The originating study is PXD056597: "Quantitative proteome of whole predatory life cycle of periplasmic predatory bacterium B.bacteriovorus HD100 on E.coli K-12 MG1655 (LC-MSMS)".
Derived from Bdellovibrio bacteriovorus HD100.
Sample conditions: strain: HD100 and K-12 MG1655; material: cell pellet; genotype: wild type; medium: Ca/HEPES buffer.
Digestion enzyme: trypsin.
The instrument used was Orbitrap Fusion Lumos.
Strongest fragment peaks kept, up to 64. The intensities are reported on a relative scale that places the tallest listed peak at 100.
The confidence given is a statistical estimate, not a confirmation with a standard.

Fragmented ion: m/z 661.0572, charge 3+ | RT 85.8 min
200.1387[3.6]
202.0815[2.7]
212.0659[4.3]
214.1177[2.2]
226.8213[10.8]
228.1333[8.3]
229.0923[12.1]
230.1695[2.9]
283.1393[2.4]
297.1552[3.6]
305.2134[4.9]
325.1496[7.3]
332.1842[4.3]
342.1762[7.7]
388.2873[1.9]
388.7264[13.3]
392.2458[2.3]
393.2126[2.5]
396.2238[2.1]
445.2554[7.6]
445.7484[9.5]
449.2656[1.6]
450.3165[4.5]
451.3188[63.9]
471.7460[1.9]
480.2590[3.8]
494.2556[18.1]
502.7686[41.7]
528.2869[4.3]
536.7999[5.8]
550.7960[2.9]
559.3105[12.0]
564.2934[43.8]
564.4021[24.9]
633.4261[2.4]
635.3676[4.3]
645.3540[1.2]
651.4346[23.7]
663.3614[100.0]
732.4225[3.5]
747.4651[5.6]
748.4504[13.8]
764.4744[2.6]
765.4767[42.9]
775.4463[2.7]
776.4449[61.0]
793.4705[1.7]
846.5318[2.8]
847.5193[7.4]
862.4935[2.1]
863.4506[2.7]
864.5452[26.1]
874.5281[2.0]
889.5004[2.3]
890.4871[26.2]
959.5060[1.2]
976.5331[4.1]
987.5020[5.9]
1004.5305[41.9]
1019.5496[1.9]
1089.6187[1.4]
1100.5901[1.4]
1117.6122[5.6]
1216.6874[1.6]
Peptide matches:
1. (tmtpro)-SGDVLNNIVNSIK(tmtpro)	very high, 99%
Elemental formula: C74[13C]14H151N19[15N]4O27 | Share of listed intensity explained: 75% | Protein: Chemotaxis protein (Bd0663, Q6MQ24) | Residues whose order the peaks leave open: none
Assignments: y1 at 451.32, y2 at 564.40, y3 at 651.43, y4 at 765.48, y5 at 864.55, b1 at 392.25, b2 at 449.27, b3 at 564.29, b4 at 663.36, b5 at 776.44, b6 at 890.49, b7 at 1004.53, b8 at 1117.61, b9 at 1216.69, y3-H2O at 633.43, y4-H2O at 747.47, y4-NH3 at 748.45, y5-H2O at 846.53, y5-NH3 at 847.52, b4-H2O at 645.35, b7-NH3 at 987.50, b8-NH3 at 1100.59, a4 at 635.37, a6 at 862.49, a7 at 976.53, a8 at 1089.62, int(LN-CO) at 200.14, int(NS) at 202.08, int(VN) at 214.12, int(LN) at 228.13, int(NN) at 229.09, int(LNN) at 342.18, intact tag at 305.21